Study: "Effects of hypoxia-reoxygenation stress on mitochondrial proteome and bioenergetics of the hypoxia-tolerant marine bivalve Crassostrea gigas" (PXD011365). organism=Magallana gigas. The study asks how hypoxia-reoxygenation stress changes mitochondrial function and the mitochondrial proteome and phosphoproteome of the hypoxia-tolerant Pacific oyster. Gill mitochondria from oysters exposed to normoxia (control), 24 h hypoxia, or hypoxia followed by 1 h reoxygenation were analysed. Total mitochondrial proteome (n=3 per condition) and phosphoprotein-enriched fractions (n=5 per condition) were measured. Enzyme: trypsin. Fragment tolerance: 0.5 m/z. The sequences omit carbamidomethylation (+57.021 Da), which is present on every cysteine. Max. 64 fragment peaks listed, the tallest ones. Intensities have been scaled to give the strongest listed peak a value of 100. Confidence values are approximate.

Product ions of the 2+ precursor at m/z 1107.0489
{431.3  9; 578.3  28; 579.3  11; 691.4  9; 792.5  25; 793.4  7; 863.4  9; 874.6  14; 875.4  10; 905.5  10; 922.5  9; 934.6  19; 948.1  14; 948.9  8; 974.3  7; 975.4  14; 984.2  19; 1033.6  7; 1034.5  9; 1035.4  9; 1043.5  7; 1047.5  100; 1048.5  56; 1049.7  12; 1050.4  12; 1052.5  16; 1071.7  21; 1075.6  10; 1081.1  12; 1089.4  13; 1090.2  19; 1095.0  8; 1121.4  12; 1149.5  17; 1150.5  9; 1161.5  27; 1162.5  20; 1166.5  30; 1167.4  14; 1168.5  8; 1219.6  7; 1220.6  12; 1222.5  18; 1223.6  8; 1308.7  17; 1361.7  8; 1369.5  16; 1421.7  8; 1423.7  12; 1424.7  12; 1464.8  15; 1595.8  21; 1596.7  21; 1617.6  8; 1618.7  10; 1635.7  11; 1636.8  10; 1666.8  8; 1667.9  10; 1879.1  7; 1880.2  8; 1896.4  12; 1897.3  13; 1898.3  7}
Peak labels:
  431.3 y4
  578.3 y5
  579.3 y5 isotope
  691.4 y6
  792.5 y7
  793.4 y7 isotope
  863.4 y8
  905.5 b9
  934.6 y18^2
  984.2 y19^2
  1033.6 y20^2
  1047.5 y10
  1048.5 y10 isotope
  1052.5 b10
  1149.5 b11-17
  1150.5 b11-17 isotope
  1161.5 y11
  1162.5 y11 isotope
  1166.5 b11
  1167.4 b11 isotope
  1308.7 y12
  1421.7 b14
  1423.7 y13
  1424.7 y13 isotope
  1595.8 y15
  1596.7 y15 isotope
  1617.6 b16-18
  1618.7 b16-17
  1635.7 b16
  1636.8 b16 isotope
  1666.8 y16
  1667.9 y16 isotope
Possible peptides: {"FVVNSAGDDFNPSATIFIGNK": 0.99}
PTMs: none; Elemental formula: C100H149N25O32; Monoisotopic mass: 2212.0800 Da; Error: +1.4 ppm; Precursor neutral mass: 2212.083 Da